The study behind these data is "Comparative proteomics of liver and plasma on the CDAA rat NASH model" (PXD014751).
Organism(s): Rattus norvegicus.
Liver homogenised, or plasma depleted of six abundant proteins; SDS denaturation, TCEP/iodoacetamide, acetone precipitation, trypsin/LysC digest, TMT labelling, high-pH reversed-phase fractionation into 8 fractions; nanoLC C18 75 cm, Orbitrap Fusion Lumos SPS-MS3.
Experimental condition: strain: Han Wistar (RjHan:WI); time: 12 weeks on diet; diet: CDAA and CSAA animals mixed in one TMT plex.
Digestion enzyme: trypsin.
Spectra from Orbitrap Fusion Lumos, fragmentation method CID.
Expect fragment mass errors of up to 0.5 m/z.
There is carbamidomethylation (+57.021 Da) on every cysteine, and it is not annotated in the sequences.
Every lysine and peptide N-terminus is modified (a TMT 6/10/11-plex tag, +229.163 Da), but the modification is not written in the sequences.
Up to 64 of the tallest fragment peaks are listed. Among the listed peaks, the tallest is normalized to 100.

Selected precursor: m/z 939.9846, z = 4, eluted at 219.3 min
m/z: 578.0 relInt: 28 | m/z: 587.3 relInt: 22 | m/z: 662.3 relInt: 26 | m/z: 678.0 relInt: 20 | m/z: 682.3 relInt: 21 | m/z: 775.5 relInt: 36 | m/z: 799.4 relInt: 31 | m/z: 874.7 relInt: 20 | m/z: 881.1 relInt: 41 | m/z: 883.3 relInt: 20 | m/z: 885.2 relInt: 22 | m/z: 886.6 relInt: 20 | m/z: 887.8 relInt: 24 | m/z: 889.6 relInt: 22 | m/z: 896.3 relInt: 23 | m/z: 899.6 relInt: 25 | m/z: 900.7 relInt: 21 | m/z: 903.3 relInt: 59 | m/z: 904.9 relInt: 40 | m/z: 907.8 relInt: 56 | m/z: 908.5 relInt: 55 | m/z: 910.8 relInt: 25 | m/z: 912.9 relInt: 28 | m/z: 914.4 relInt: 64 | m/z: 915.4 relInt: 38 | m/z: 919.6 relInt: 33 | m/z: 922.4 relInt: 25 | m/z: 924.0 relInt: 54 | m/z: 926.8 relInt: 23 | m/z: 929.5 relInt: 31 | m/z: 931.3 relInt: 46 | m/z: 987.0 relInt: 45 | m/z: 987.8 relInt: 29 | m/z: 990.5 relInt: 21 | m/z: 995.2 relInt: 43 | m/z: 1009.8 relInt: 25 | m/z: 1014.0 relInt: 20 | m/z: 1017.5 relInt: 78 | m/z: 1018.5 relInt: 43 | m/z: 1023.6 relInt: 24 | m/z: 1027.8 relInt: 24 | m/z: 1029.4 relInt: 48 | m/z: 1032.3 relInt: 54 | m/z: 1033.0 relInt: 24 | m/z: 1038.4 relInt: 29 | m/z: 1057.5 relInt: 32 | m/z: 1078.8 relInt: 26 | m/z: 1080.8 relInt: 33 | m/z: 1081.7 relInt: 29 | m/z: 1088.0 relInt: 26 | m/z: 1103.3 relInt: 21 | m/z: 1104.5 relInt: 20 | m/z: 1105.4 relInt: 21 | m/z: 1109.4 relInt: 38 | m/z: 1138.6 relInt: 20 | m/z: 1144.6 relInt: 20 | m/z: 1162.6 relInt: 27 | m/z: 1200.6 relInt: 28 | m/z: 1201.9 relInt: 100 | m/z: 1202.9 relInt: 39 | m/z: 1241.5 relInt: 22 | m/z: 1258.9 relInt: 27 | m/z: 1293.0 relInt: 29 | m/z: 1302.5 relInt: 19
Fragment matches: 662.3: y5; 775.5: y6 +L; 903.3: y7 +Q; 1017.5: y8 +N; 578.0: y9++ +H; 1241.5: y10 +S; 678.0: y11++ +L; 885.2: y15++; 910.8: y21+++; 1057.5: y25+++; 881.1: b12++; 1038.4: b15++ +DLS; 1088.0: b16++ +V; 1144.6: b17++ +L; 1258.9: b19++ +DL; 1302.5: b20++ +S; 914.4: b21+++ +H; 995.2: b14++ or b23+++; 1109.4: y27+++ or b26+++; 1018.5: y8 M+1
Likeliest peptide: N[Deamidated]SGVPDDIFKLDDLSVLDLSHNQLTECPR 20%; NSGVPDDIFKLDDLSVLDLSHNQLTECPR as its M+1 isotope 5%
The 1 Da shift has two readings: isotope or deamidation.
Measured neutral mass: 3755.909 Da